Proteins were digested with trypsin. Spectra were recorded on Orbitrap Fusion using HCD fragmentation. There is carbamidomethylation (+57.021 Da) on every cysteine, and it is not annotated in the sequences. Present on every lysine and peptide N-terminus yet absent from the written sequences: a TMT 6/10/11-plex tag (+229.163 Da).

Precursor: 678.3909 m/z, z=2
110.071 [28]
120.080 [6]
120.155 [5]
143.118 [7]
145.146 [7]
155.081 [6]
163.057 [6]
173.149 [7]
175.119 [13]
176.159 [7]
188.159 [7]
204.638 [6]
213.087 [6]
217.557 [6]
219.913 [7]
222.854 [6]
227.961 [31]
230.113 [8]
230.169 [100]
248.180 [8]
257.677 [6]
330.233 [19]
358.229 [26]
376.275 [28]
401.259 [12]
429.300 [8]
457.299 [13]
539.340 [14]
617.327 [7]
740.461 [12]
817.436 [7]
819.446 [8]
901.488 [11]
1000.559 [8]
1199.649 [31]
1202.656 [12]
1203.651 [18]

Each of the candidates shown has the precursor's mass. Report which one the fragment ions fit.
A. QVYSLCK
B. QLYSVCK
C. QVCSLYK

Option C.

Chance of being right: 0.95
Peak labels: 376.275 y1; 539.340 y2; 358.229 b1; 457.299 b2; 617.327 b3; 817.436 b5; 330.233 a1; 429.300 a2; 230.169 tag ion